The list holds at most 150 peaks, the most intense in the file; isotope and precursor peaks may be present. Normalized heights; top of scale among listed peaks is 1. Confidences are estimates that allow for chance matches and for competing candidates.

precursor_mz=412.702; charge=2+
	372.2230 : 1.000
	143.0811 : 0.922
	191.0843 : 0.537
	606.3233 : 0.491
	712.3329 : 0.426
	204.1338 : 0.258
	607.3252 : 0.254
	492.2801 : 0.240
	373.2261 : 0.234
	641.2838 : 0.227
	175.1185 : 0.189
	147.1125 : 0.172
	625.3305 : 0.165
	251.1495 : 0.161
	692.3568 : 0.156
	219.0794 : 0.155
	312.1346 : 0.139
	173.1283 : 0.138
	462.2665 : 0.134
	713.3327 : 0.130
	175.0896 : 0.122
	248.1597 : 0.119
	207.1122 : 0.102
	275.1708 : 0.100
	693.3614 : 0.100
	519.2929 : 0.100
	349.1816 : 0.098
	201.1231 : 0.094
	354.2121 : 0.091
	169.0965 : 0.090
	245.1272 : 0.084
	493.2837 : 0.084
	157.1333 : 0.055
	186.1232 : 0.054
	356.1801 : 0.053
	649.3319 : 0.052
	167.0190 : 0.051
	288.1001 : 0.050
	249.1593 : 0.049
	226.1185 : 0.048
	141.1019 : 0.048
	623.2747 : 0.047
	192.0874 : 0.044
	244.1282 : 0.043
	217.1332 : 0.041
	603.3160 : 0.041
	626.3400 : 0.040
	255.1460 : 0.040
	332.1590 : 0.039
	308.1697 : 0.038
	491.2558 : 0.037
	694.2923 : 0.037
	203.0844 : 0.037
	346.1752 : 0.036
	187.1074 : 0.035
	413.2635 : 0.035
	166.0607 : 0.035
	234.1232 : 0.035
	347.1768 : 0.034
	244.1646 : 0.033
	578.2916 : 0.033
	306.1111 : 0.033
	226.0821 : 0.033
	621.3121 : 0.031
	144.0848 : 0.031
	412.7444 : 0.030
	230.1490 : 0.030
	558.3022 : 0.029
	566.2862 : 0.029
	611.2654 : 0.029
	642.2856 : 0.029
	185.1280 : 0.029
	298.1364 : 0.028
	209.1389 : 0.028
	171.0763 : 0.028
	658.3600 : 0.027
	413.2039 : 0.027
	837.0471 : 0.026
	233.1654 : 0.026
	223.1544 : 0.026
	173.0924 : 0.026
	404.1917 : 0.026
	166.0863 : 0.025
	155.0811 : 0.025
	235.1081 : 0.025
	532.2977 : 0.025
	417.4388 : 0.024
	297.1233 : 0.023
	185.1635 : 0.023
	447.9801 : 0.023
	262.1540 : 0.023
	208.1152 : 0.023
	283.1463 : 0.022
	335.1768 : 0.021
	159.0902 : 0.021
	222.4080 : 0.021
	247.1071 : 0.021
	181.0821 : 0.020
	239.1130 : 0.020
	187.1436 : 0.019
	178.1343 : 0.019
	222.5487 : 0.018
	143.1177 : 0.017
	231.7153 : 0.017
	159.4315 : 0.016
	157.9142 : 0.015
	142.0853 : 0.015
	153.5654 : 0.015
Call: SMSFPAGK (prob. 99%)
Mods: none
Monoisotopic mass: 823.3898 Da
Intensity explained: 38%
Backbone bonds with an ion: 6 of 7
Protein's organism: Rattus norvegicus
What each peak is: 372.2230 is y4+, 191.0843 is a2+, 606.3233 is y6+, 204.1338 is y2+, 607.3252 is y6+ isotope, 373.2261 is y4+ isotope, 147.1125 is y1+, 219.0794 is b2+, 275.1708 is y3+, 519.2929 is y5+, 354.2121 is y4-H2O+, 186.1232 is y2-H2O+, 288.1001 is b3-H2O+, 226.1185 is int. PAG, 192.0874 is a2+ isotope, 332.1590 is int. SFP, 187.1074 is y2-NH3+, 306.1111 is b3+, 404.1917 is precursor-NH3++

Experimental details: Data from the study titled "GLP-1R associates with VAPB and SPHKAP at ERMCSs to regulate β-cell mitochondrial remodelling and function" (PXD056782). The sample was obtained from Rattus norvegicus. The study asks how the activated GLP-1 receptor in pancreatic beta cells links to mitochondrial remodelling. Anti-FLAG co-immunoprecipitates from rat INS-1 832/3 cells stably expressing SNAP/FLAG-tagged human GLP-1R were analysed by label-free LC-MS/MS to define receptor interactors under vehicle versus brief agonist stimulation. Proteins were subjected to digestion with trypsin. Precursors were fragmented using HCD; instrument: Q Exactive.